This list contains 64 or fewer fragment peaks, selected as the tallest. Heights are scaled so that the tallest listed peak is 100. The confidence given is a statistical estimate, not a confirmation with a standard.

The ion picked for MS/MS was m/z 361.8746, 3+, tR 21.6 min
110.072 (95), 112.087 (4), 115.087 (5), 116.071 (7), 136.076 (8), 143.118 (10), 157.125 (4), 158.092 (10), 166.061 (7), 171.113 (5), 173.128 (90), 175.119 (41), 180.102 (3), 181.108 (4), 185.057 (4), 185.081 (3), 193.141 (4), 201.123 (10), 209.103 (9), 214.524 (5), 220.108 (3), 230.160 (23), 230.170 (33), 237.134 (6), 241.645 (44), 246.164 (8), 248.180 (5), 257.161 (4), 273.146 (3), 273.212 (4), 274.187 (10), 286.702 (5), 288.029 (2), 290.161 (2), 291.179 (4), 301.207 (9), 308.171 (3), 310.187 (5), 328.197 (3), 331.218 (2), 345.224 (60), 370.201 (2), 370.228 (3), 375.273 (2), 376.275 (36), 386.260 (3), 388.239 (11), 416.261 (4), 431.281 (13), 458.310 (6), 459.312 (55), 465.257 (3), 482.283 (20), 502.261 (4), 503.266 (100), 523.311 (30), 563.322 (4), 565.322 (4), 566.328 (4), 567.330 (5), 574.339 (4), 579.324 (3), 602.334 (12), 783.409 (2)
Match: [TMT6plex]-ASDVHAVR (99%)
Modifications: a TMT 6/10/11-plex tag on the N-terminus
Chemical formula: C43[13C]4H79N14[15N]O14
Precursor mass error: -1.5 ppm
Share of listed intensity explained: 57%
Bond coverage: 7 of 7
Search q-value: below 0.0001
Protein match: Pyruvate kinase (PKM, A0A3Q2I196)
Location: 314-321
Order not shown by the fragments: none
Matched peaks: imm. H at 110.072; imm. R-NH3 at 112.087; AV-CO internal at 143.118; y1-NH3 at 158.092; AV internal at 171.113; y1 at 175.119; HA-CO internal at 181.108; HA internal at 209.103; cleaved tag at 230.170; VH internal at 237.134; y4++ at 241.645; y2-NH3 at 257.161; a1 at 273.212; y2 at 274.187; y5++ at 291.179; b1 at 301.207; VHA internal at 308.171; y3-NH3 at 328.197; y3 at 345.224; b5++ at 370.201; b2-H2O at 370.228; b2 at 388.239; y4-NH3 at 465.257; y4 at 482.283; b3 at 503.266; a4 at 574.339; b4 at 602.334; y7 at 783.409

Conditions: Sample origin: Equus caballus. The sample: strain: Warmblood; material: gluteus medius muscle; mixed groups: myofibrillar myopathy and control horses in one TMT10 set; extract: RIPA buffer protein extract, tryptic peptides. Digestion: trypsin. Spectra from Q Exactive HF.